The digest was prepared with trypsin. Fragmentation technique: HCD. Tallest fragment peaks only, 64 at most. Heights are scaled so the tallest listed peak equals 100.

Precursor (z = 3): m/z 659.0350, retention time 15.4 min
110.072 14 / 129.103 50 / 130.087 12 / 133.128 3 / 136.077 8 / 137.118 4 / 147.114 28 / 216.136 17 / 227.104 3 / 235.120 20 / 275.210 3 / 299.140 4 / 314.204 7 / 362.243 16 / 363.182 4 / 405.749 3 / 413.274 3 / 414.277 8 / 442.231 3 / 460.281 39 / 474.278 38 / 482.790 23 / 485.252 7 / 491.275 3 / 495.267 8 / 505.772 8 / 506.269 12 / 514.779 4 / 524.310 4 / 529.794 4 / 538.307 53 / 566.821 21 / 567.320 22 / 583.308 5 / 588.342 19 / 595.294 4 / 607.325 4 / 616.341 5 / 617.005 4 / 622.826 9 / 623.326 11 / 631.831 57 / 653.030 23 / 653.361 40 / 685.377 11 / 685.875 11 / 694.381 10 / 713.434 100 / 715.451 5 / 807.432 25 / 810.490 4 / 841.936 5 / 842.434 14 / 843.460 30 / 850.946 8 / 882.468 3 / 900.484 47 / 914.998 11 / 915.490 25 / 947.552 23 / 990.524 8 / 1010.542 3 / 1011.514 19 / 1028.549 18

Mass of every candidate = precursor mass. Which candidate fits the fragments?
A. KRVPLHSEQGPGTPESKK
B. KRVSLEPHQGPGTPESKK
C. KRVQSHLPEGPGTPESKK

Option B.

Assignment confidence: 99%
Ion assignments:
m/z 713.434: b6
m/z 631.831: y12(2+)
m/z 538.307: b9(2+)
m/z 129.103: y1-H2O
m/z 900.484: y9
m/z 653.361: precursor-NH3(3+)
m/z 474.278: b8(2+)
m/z 843.460: y8
m/z 147.114: y1
m/z 807.432: b15(2+)
m/z 915.490: y17-NH3(2+)
m/z 653.030: precursor-H2O(3+)
m/z 947.552: b8
m/z 567.320: b10(2+) 13C
m/z 566.821: b10(2+)
m/z 235.120: internal PH
m/z 588.342: y5
m/z 1011.514: y10-NH3
m/z 1028.549: y10
m/z 216.136: internal SK
m/z 362.243: y3
m/z 110.072: immonium H
m/z 842.434: b16-NH3(2+)
m/z 130.087: y1-NH3
m/z 506.269: y10-NH3(2+)
m/z 685.875: b13-NH3(2+)
m/z 623.326: y12-NH3(2+)
m/z 914.998: b17(2+)
m/z 685.377: b13-H2O(2+)
m/z 694.381: b13(2+)
m/z 622.826: y12-H2O(2+)
m/z 505.772: y10-H2O(2+)
m/z 850.946: b16(2+)
m/z 583.308: y11(2+)
m/z 841.936: b16-H2O(2+)
m/z 529.794: b9-NH3(2+)
m/z 363.182: internal PHQ
m/z 514.779: y10(2+)
m/z 810.490: b7
m/z 227.104: internal EP
m/z 442.231: y9-NH3(2+)
m/z 405.749: b7(2+)
m/z 275.210: y2
m/z 882.468: y9-H2O
m/z 1010.542: y10-H2O